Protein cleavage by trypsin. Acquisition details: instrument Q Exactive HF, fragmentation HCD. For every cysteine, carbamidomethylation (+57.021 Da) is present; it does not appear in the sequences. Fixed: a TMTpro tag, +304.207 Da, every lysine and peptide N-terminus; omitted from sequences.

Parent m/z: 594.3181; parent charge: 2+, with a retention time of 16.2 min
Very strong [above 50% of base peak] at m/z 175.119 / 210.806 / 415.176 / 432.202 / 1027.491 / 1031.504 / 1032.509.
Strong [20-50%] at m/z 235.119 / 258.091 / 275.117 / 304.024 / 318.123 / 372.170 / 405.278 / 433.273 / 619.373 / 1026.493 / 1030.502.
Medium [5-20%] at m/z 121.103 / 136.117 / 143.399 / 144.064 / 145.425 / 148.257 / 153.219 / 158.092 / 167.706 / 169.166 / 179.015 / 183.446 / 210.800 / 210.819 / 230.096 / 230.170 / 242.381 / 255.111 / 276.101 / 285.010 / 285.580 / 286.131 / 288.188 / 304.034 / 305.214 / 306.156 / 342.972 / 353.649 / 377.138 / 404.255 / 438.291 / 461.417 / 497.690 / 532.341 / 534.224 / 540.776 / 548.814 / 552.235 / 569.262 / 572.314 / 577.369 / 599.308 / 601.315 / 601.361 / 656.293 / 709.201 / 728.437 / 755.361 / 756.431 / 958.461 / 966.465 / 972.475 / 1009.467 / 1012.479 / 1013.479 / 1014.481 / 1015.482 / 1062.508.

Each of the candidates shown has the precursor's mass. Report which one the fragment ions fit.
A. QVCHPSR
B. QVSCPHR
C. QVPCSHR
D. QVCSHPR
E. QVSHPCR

QVSHPCR, choice E.

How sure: very high
Fragment assignments: y1-NH3 158.092, y1 175.119, tag ion 305.214, y2-NH3 318.123, a1 405.278, y3-NH3 415.176, y3 432.202, b1 433.273, b2 532.341, y4-NH3 552.235, y4 569.262, b3-H2O 601.361, b3 619.373, y5 656.293, a4 728.437, y6 755.361, b4 756.431